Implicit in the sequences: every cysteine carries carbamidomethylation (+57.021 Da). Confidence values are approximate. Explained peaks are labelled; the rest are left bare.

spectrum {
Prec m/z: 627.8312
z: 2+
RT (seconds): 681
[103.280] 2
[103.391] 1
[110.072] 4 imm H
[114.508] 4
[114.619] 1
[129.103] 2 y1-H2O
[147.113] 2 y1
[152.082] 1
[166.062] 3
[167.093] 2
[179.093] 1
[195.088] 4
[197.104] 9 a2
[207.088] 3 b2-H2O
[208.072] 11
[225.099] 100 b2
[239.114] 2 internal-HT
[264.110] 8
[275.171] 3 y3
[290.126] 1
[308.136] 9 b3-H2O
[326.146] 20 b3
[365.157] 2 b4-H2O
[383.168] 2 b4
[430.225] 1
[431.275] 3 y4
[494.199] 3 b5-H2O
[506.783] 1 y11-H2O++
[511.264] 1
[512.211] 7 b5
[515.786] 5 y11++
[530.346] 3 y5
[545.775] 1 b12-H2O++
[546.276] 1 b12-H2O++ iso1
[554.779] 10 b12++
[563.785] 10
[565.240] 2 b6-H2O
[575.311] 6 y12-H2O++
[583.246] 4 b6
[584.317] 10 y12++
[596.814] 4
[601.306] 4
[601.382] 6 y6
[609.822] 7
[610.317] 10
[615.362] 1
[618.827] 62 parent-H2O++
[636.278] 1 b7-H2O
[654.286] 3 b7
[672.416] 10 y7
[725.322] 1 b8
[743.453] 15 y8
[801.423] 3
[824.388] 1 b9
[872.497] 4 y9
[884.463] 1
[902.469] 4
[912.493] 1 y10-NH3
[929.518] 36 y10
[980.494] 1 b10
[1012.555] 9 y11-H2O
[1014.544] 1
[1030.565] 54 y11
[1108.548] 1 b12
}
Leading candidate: SHTGEAAAVRGAK - 99%
Precursor mass error: +0.2 ppm | Share of listed intensity explained: 83% | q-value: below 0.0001 | Protein match: Bcl-2-like protein 13 (Bcl2l13, P59017) | Residues: 387-399 | Species: Mus musculus | Precursor neutral mass: 1253.648 Da | Stretches of unproven order: G11-A12

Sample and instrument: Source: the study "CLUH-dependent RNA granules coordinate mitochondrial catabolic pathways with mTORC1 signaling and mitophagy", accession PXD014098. Material from Mus musculus was analysed. Conditions of this sample: material: primary hepatocytes; genotype: liver-specific Cluh knockout. Digest: trypsin. Instrument: Q Exactive; fragmentation: HCD.